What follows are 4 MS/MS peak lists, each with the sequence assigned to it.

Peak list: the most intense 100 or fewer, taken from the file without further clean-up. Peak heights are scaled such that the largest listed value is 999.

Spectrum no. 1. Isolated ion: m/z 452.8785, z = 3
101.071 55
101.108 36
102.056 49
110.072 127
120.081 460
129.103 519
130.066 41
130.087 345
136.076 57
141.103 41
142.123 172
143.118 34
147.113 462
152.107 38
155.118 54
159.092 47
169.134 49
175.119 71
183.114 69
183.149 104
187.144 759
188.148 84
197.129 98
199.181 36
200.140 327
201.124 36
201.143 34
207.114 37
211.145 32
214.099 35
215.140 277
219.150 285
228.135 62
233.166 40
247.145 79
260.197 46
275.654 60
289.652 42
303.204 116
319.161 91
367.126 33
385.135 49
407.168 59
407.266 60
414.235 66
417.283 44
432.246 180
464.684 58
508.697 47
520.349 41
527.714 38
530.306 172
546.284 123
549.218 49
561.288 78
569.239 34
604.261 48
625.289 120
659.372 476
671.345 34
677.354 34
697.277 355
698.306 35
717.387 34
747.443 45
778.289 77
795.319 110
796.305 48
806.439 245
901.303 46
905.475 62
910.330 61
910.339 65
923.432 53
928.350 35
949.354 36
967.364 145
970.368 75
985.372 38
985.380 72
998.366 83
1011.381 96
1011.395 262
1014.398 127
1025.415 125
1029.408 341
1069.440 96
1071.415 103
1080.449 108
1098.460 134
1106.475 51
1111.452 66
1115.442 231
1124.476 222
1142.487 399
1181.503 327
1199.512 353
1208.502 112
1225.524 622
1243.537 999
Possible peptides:
* ITLTDDVEEGVK with a calcium ion in place of two protons (+37.947 Da); the site is not settled, 90%
From protein: Ornithine carbamoyltransferase (argF, A0AB37VJK1)
Protein positions: 214-225
Taxon: Enterobacter cloacae
Measured neutral mass: 1355.614 Da
Identified fragments: imm K = 101.11 | imm E = 102.06 | y1-H2O = 129.10 | y1-NH3 = 130.09 | y1 = 147.11 | y3^2 = 152.11 | a2 = 187.14 | a2 M+1 = 188.15 | b2-H2O = 197.13 | b2 = 215.14 | y3 = 303.20 | y7^2 = 407.17 | y4-H2O = 414.24 | y4 = 432.25 | y8^2 = 464.68 | y5 = 561.29 | b6 = 697.28 | y7-H2O = 795.32 | y7-NH3 = 796.31 | y8-H2O = 910.34 | y8 = 928.35 | y9-H2O = 1011.40 | y9 = 1029.41 | b10 = 1111.45 | y10-H2O = 1124.48 | y10 = 1142.49 | y11-H2O = 1225.52 | y11 = 1243.54

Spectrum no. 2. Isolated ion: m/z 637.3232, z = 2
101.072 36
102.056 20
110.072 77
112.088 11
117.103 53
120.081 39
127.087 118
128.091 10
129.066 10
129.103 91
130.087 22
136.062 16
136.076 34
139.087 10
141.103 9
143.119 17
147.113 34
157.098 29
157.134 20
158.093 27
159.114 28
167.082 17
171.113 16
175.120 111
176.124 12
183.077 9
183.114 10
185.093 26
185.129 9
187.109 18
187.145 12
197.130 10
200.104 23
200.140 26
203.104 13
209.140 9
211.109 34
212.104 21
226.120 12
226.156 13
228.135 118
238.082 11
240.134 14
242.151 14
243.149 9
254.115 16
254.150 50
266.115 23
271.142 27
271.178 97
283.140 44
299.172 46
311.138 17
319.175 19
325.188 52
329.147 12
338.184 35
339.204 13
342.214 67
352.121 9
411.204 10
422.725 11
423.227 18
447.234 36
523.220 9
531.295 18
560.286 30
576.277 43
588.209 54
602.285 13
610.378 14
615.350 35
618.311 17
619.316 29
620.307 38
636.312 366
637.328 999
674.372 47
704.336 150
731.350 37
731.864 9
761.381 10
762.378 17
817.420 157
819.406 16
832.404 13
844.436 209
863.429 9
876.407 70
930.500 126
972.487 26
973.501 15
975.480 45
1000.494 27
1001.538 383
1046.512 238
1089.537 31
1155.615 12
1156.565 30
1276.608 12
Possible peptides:
* VQAVS[+27.9949]TELGGER, 85%
* another sequence or form, 15%
Chemical formula: C52H88N16O21
Mass error: +0.7 ppm
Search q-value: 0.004
Measured neutral mass: 1272.632 Da
Identified fragments: imm Q = 101.07 | imm E = 102.06 | imm R-NH3 = 112.09 | y1-NH3 = 158.09 | y1 = 175.12 | y1 M+1 = 176.12 | a2 = 200.14 | b2-NH3 = 211.11 | b2 = 228.14 | a3 = 271.18 | b3 = 299.17 | y5 = 531.30 | precursor^2 = 637.33 | y7 = 761.38 | y8 = 876.41 | y9 = 975.48 | y10 = 1046.51 | y11-H2O = 1156.57

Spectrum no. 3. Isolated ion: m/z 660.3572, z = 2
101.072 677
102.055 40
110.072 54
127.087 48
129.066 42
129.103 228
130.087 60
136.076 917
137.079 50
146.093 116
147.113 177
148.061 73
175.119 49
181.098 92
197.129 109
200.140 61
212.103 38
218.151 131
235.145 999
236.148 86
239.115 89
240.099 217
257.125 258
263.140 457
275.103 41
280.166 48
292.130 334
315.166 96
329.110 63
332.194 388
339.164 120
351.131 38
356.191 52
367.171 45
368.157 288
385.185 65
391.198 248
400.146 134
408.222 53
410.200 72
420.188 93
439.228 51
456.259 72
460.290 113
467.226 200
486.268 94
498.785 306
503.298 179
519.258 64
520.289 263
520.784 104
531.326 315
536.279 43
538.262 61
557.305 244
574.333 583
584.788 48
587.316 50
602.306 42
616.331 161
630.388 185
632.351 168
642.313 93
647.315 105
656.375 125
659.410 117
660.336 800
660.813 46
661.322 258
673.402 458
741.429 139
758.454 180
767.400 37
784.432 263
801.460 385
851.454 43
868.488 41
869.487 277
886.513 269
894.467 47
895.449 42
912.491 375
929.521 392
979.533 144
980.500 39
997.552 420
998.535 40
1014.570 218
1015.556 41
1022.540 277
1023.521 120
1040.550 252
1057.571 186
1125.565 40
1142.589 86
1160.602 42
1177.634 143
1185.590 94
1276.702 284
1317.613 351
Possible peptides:
* VYQQQVAK[+43.0058]NAK, 90%
Chemical formula: C57H94N18O18
Mass error: +0.4 ppm
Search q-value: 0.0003
Measured neutral mass: 1318.700 Da
Identified fragments: imm Q = 101.07 | y1-H2O = 129.10 | y1-NH3 = 130.09 | imm Y = 136.08 | imm Y M+1 = 137.08 | y1 = 147.11 | y2-H2O = 200.14 | y2 = 218.15 | a2 = 235.15 | a2 M+1 = 236.15 | int(QQ) = 257.13 | b2 = 263.14 | int(YQ) = 292.13 | y3-NH3 = 315.17 | y3 = 332.19 | int(QQQ) = 385.19 | b3 = 391.20 | int(YQQ) = 420.19 | int(VAK[+43.0058]N) = 456.26 | y4-NH3 = 486.27 | y4 = 503.30 | b4 = 519.26 | y9-NH3^2 = 520.78 | y5-NH3 = 557.31 | y5 = 574.33 | y10-NH3^2 = 602.31 | b5 = 647.32 | y6-NH3 = 656.38 | y6 = 673.40 | y7-NH3 = 784.43 | y7 = 801.46 | y8-NH3 = 912.49 | y8 = 929.52 | y9-NH3 = 1040.55 | y9 = 1057.57

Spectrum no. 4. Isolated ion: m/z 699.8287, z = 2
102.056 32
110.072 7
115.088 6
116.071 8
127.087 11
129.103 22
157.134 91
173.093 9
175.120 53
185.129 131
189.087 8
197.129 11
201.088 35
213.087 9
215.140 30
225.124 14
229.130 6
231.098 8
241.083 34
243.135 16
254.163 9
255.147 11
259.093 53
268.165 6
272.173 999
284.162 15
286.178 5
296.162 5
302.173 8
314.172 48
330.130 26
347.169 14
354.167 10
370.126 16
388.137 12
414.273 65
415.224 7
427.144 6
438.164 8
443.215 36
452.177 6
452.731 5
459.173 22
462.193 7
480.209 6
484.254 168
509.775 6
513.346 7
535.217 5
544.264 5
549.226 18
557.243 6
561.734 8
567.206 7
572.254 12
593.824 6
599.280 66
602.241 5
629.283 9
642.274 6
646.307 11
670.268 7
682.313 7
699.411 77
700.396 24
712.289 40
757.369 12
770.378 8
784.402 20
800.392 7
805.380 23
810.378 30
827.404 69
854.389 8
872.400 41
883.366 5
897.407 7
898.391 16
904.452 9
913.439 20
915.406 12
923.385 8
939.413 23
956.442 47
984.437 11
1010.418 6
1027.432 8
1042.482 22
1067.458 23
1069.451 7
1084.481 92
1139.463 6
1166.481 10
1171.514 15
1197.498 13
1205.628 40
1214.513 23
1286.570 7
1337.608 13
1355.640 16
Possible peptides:
* LAEEEGK[+43.0058]DPDPR, 85%
* another sequence or form, 15%
Chemical formula: C57H91N17O24
Mass error: +0.4 ppm
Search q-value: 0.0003
Measured neutral mass: 1397.643 Da
Identified fragments: imm E = 102.06 | a2 = 157.13 | int(AE-CO) = 173.09 | y1 = 175.12 | b2 = 185.13 | int(AE) = 201.09 | int(DP) = 213.09 | int(GK[+43.0058]) = 229.13 | int(EE-CO) = 231.10 | int(EE-H2O) = 241.08 | y2-H2O = 254.16 | y2-NH3 = 255.15 | int(EE) = 259.09 | y2 = 272.17 | a3 = 286.18 | b3-H2O = 296.16 | b3 = 314.17 | int(AEE) = 330.13 | int(EEE-H2O) = 370.13 | int(EEE) = 388.14 | b4 = 443.22 | int(AEEE) = 459.17 | y4 = 484.25 | a5 = 544.26 | b5 = 572.25 | y5 = 599.28 | b6 = 629.28 | y6 = 770.38 | y7-NH3 = 810.38 | y7 = 827.40 | b8 = 915.41 | y8-NH3 = 939.41 | y8 = 956.44 | y10-NH3 = 1197.50

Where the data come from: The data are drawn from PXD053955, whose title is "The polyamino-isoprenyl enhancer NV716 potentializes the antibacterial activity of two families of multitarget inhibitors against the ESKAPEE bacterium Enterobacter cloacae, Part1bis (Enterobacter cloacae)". The sample analysed here came from Enterobacter cloacae. The protein sample was treated with trypsin for digestion. Run on Q Exactive Plus. Peaks come from MaxQuant's processed lists, in which most multiply charged fragments are given as 1+.